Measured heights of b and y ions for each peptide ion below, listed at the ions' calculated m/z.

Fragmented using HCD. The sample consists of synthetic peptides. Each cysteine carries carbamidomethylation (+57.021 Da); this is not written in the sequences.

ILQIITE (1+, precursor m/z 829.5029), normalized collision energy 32
227.175 18 b2
249.108 8 y2
355.234 100 b3
362.192 1 y3
468.318 28 b4
581.402 3 b5

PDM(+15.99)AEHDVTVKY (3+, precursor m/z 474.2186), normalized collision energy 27
182.081 100 y1
213.087 21 b2
310.176 38 y2
349.134 21 b6++
360.122 6 b3
406.648 62 b7++
409.245 4 y3
431.159 4 b4
431.227 6 y7++
456.182 28 b8++
506.706 28 b9++
510.292 15 y4
531.267 6 y9++
560.202 11 b5
604.784 8 y10++
609.361 11 y5
662.298 32 y11++
697.261 6 b6
724.388 17 y6
812.288 8 b7
861.446 4 y7
911.356 6 b8
1012.404 13 b9
1111.472 11 b10

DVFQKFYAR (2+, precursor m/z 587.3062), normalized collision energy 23
175.119 7 y1
215.103 18 b2
246.156 6 y2
362.171 12 b3
406.724 8 y6++
409.219 12 y3
480.259 100 y7++
490.230 8 b4
529.793 43 y8++
556.288 42 y4
618.325 3 b5
684.383 39 y5
765.393 6 b6
812.441 23 y6
928.456 3 b7
959.510 19 y7

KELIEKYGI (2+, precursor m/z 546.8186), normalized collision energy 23
132.102 7 y1
189.123 19 y2
258.145 31 b2
352.187 24 y3
371.229 33 b3
452.761 25 b7++
480.282 25 y4
481.271 29 b8++
484.313 37 b4
609.324 46 y5
613.356 19 b5
722.408 40 y6
741.451 31 b6
835.492 90 y7
904.514 15 b7
964.535 100 y8

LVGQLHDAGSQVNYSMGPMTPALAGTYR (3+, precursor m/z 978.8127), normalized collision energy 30
175.119 5 y1
213.160 7 b2
338.182 2 y2
424.735 5 y8++
475.259 1 y9++
496.251 10 y4
553.783 9 b11++
567.289 13 y5
589.305 9 y11++
603.317 6 b12++
617.816 2 y12++
648.383 4 b6
660.339 7 b13++
680.373 9 y6
741.870 11 b14++
751.410 7 y7
763.410 7 b7
834.447 8 b8
848.462 100 y8
879.417 2 b17++
891.468 6 b9
949.510 23 y9
978.500 11 b10
978.969 12 y18++
993.464 7 b19++
1080.551 8 y10
1106.559 15 b11
1177.603 56 y11
1205.627 16 b12
1234.625 58 y12
1319.670 10 b13
1365.665 17 y13
1452.697 16 y14
1482.734 6 b14
1569.766 2 b15
1615.761 2 y15
1729.804 2 y16
1757.828 4 b17